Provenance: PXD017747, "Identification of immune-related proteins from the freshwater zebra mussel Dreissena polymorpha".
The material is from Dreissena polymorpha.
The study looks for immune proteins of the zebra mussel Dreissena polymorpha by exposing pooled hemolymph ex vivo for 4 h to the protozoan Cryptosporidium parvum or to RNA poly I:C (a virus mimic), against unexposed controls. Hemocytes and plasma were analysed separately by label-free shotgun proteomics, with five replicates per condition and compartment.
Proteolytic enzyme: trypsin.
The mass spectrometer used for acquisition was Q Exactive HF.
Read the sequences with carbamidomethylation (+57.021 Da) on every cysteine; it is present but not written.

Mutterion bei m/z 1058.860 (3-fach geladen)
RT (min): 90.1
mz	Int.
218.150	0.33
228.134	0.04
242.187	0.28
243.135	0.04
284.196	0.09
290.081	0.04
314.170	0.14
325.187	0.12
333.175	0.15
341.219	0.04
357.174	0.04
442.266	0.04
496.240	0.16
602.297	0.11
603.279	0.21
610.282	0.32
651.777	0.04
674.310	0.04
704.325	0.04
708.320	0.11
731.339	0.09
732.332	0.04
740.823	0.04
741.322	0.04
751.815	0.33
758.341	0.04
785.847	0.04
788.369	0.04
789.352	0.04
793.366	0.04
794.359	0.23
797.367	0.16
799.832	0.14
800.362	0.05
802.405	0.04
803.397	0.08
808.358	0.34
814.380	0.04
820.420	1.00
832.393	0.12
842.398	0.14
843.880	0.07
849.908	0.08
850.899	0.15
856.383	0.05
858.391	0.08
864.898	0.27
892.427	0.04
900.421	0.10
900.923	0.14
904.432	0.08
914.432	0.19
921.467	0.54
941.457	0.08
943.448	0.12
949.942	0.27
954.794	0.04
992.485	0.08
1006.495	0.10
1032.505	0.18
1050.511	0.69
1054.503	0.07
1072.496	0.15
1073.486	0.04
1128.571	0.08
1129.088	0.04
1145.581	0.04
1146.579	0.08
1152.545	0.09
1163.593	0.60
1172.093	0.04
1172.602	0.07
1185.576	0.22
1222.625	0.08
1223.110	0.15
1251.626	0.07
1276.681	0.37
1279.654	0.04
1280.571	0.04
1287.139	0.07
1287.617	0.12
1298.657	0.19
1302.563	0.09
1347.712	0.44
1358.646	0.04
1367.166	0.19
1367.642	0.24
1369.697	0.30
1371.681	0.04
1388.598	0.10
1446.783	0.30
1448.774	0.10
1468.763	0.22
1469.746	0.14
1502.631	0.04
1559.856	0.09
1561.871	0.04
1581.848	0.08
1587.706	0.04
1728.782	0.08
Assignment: AELKCETSGNFENLLVALLETPINYDAK with a sodium ion in place of a proton (+21.982 Da) (unlocalised) 90%
Precursor neutral mass: 3173.558 Da
Assignments: 218.150 = y2 | 228.134 = int(NL) | 242.187 = int(LK) | 243.135 = int(EL) | 284.196 = int(LVA) | 290.081 = int(CE) | 314.170 = b3 | 325.187 = int(PIN) | 333.175 = y3 | 341.219 = int(NLL) | 357.174 = b6-18^2+ | 442.266 = b4 | 496.240 = y4 | 602.297 = b5 | 603.279 = int(PINYD) | 610.282 = y5 | 674.310 = int(PINYDA) | 731.339 = b6 | 751.815 = b13^2+ | 799.832 = b14-17^2+ | 802.405 = y7-18 | 803.397 = y7-17 | 808.358 = b14^2+ | 814.380 = b7-18 | 820.420 = y7 | 832.393 = b7 | 856.383 = b15-17^2+ | 864.898 = b15^2+ | 904.432 = y8-17 | 914.432 = b16^2+ | 921.467 = y8 | 949.942 = b17^2+ | 1006.495 = b18^2+ | 1032.505 = y9-18 | 1050.511 = y9 | 1128.571 = y20^2+ | 1145.581 = y10-18 | 1146.579 = y10-17 | 1163.593 = y10 | 1172.093 = y21^2+ | 1172.602 = y21^2+ M+1 | 1222.625 = y22^2+ | 1276.681 = y11 | 1287.139 = y23^2+ | 1347.712 = y12 | 1358.646 = y24-17^2+ | 1367.166 = y24^2+ | 1446.783 = y13 | 1502.631 = b13 | 1559.856 = y14 | 1728.782 = b15